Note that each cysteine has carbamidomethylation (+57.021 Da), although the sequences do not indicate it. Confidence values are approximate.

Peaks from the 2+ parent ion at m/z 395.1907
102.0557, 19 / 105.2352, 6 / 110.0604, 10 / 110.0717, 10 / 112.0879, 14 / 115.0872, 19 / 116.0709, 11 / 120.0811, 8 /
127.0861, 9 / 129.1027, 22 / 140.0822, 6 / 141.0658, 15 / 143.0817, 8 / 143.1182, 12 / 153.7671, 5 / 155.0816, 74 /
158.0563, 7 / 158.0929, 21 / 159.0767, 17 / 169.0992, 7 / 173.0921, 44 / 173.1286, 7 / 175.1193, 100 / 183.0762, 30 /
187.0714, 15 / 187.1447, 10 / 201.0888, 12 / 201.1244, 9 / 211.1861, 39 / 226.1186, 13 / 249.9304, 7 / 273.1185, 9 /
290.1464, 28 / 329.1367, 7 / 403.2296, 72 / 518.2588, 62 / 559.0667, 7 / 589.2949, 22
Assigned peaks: y1 175.1193 | y2 290.1464 | y3 403.2296 | y4 518.2588 | y5 589.2949 | b2 201.0888 | y1-NH3 158.0929 | y2-NH3 273.1185 | b2-H2O 183.0762 | a1 102.0557 | a2 173.0921 | internal AA-CO 115.0872 | internal AA 143.0817 | internal AD-CO 159.0767 | internal AD 187.0714 | R-NH3 immonium 112.0879
Assignment: EAADLDR (0.99)
Elemental formula: C31H52N10O14
Calculated mass: 788.3664 Da
Error: +0.5 ppm
Intensity explained: 62%
From protein: Aconitate hydratase (acnA, Q0K8F1)
Observed mass: 788.367 Da
Order taken from the database: E1-A2

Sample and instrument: This one is from Cupriavidus necator H16. The sample: strain: Re2058/pCB113 (derived from H16); material: promoter pull-down eluate from crude protein extract; medium: mineral salts medium with canola oil and urea; treatment: promoter DNA pull-down. The digesting enzyme was trypsin. Data were collected on Q Exactive HF. The peak lists were processed by MaxQuant, which moves fragments of known charge to their 1+ m/z.